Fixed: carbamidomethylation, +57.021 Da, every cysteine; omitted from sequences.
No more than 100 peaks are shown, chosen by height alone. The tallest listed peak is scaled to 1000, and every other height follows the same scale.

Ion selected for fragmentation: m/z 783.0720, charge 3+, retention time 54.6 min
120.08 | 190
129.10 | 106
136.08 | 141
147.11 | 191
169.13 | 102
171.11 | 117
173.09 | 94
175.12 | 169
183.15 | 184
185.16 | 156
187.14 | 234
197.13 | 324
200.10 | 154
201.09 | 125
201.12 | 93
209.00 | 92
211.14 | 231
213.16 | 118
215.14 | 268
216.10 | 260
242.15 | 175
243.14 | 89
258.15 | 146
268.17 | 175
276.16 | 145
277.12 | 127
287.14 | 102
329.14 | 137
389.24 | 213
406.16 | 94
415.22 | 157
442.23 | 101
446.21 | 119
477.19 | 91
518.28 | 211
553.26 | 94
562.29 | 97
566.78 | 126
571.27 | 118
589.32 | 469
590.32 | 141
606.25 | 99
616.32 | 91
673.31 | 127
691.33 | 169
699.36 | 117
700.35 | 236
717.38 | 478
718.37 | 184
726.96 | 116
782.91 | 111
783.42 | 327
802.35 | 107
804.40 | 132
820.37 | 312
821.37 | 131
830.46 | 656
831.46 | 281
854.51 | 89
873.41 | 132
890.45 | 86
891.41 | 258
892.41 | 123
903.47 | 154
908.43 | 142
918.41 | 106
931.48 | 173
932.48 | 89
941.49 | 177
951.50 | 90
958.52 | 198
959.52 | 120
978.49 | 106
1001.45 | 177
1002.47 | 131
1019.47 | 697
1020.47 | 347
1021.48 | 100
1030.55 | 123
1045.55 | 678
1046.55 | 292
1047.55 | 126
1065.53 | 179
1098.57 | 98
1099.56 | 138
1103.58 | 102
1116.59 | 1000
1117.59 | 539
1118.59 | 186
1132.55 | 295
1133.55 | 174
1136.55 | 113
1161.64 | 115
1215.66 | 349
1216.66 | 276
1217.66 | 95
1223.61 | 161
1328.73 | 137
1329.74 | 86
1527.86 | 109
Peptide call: LTAEFEEAQLVASQLQAELEK - firm, 99%
PTMs: none | Molecular formula: C103H167N25O37 | Calculated mass: 2346.1955 Da | Intensity explained: 75% | Source protein: Ribosome binding protein 1 (RRBP1, F1MDC1)
Peak annotations:
  120.08 F immonium
  129.10 y1-H2O+
  147.11 y1+
  171.11 internal-VA
  173.09 internal-TA
  185.16 internal-LV-CO
  187.14 a2+
  197.13 b2-H2O+
  200.10 internal-AQ
  201.09 internal-AE
  213.16 internal-LV
  215.14 b2+
  216.10 internal-SQ
  242.15 internal-QL
  258.15 y2-H2O+
  268.17 b3-H2O+
  276.16 y2+
  277.12 internal-EF
  287.14 internal-ASQ
  389.24 y3+
  406.16 internal-EFE
  415.22 b4+
  442.23 internal-EAQL
  518.28 y4+
  562.29 b5+
  589.32 y5+
  590.32 y5+ M+1
  673.31 b6-H2O+
  691.33 b6+
  699.36 y6-H2O+
  700.35 y6-NH3+
  717.38 y6+
  718.37 y6+ M+1
  802.35 b7-H2O+
  820.37 b7+
  821.37 b7+ M+1
  830.46 y7+
  831.46 y7+ M+1
  873.41 b8-H2O+
  891.41 b8+
  892.41 b8+ M+1
  941.49 y8-NH3+
  958.52 y8+
  959.52 y8+ M+1
  1001.45 b9-H2O+
  1019.47 b9+
  1020.47 b9+ M+1
  1021.48 b9+ M+2
  1045.55 y9+
  1046.55 y9+ M+1
  1047.55 y9+ M+2
  1098.57 y10-H2O+
  1099.56 y10-NH3+
  1116.59 y10+
  1117.59 y10+ M+1
  1118.59 y10+ M+2
  1132.55 b10+
  1133.55 b10+ M+1
  1215.66 y11+
  1216.66 y11+ M+1
  1217.66 y11+ M+2
  1328.73 y12+
  1329.74 y12+ M+1

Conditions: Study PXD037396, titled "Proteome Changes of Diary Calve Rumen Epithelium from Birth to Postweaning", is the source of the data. The sample comes from Bos taurus. Experimental condition: strain: Holstein; material: rumen epithelium. Proteins were subjected to digestion with trypsin. The mass spectrometer used was Q Exactive HF, with HCD as the fragmentation method.